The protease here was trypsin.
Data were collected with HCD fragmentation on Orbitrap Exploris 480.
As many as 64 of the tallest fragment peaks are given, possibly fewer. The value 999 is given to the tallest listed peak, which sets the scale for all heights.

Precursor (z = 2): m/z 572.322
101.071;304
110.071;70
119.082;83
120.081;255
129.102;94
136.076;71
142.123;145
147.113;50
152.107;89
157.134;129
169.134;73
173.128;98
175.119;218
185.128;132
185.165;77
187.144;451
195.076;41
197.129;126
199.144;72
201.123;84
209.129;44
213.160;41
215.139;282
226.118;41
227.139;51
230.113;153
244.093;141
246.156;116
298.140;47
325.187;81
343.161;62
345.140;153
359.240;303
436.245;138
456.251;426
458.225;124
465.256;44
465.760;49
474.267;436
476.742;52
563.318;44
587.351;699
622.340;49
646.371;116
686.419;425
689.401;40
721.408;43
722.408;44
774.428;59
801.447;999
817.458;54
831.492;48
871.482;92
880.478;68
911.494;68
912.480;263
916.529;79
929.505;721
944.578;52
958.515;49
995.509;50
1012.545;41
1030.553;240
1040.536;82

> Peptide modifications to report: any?
Modifications to report: none.

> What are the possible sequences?
LTQDVLDIAR, 99%

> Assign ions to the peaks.
101.071	imm(Q)
157.134	int. IA-CO
175.119	y1
185.128	int. IA
185.165	int. VL-CO
187.144	a2
197.129	b2-H2O
213.160	int. VL
215.139	b2
230.113	int. TQ
244.093	int. QD
246.156	y2
325.187	b3-H2O
343.161	int. QDV
345.140	int. TQD
359.240	y3
458.225	b4
465.256	y8^2
465.760	y8^2 iso1
474.267	y4
563.318	p-H2O^2
587.351	y5
686.419	y6
801.447	y7
880.478	b8-H2O
911.494	y8-H2O
912.480	y8-NH3
929.505	y8
1012.545	y9-H2O
1030.553	y9

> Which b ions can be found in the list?
b2 and b4.

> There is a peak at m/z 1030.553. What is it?
The m/z 1030.553 peak is y9, meaning the last 9 residues (TQDVLDIAR), charge 1+.

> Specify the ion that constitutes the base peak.
The ion observed at m/z 801.447 is y7. It represents the last 7 residues (DVLDIAR), charge 1+.

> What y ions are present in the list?
y1, y2, y3, y4, y5, y6, y7, y8 and y9.